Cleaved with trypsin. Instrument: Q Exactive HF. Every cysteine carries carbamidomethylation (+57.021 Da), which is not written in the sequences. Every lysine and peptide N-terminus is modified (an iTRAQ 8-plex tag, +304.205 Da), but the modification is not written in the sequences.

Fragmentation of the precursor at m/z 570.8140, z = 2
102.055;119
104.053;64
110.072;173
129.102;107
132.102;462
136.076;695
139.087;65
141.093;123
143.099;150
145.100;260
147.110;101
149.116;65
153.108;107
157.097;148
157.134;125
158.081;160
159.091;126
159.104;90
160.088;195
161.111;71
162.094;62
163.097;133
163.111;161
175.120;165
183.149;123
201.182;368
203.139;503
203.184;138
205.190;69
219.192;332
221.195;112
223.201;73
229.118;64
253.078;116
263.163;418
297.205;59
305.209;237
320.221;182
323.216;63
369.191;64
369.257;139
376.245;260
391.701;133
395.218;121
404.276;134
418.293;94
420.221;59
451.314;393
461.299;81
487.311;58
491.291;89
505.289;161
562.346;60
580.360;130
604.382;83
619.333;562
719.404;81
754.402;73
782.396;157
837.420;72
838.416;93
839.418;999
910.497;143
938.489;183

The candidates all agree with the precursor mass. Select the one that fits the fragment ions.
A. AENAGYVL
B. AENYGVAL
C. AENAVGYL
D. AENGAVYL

Option: B; peptide: AENYGVAL. Counting the matched b and y ions gives 4 for A, 8 for B, 4 for C and 4 for D.

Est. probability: 0.99
Peaks accounted for:
mz,ion
839.418,b5
136.076,Imm-Y
619.333,b3
203.139,y2
132.102,y1
376.245,b1
938.489,b6
505.289,b2
782.396,b4
910.497,a6
102.055,Imm-E
754.402,a4